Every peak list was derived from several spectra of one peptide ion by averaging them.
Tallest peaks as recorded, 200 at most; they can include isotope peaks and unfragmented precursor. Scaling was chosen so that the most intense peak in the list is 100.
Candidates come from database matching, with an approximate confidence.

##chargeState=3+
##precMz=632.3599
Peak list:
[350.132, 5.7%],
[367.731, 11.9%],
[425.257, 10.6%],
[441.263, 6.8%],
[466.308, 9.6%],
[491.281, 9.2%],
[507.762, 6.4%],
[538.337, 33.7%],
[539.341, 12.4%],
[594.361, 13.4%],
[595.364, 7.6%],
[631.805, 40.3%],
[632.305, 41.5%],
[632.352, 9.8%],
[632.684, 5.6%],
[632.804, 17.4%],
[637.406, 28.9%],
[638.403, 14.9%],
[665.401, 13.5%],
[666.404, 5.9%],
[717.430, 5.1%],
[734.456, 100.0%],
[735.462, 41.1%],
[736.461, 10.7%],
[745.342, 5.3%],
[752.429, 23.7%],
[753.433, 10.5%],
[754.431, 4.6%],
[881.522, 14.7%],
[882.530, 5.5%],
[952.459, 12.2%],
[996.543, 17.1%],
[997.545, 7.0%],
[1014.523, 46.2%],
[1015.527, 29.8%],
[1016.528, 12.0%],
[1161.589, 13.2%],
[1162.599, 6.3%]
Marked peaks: 350.132 is int SFD; 367.731 is y6 2+; 425.257 is y3; 441.263 is y7 2+; 466.308 is b4; 507.762 is b9 2+; 538.337 is y4; 539.341 is y4 isotope; 594.361 is b5; 595.364 is b5 isotope; 632.352 is precursor 3+; 632.684 is precursor 3+ isotope; 637.406 is y5; 638.403 is y5 isotope; 665.401 is b6; 666.404 is b6 isotope; 717.430 is y6-NH3; 734.456 is y6; 735.462 is y6 isotope; 736.461 is y6 2nd isotope; 752.429 is b7; 753.433 is b7 isotope; 754.431 is b7 2nd isotope; 881.522 is y7; 882.530 is y7 isotope; 996.543 is y8; 997.545 is y8 isotope; 1014.523 is b9; 1015.527 is b9 isotope; 1016.528 is b9 2nd isotope; 1161.589 is b10; 1162.599 is b10 isotope
Hits: {"LRPVQASFDFPVLHLR": "firm"}
Modifications: none
Molecular formula: C89H139N25O21
Calculated mass: 1894.0577 Da

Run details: The sample material stems from Zea mays. Fragmentation was carried out by CID.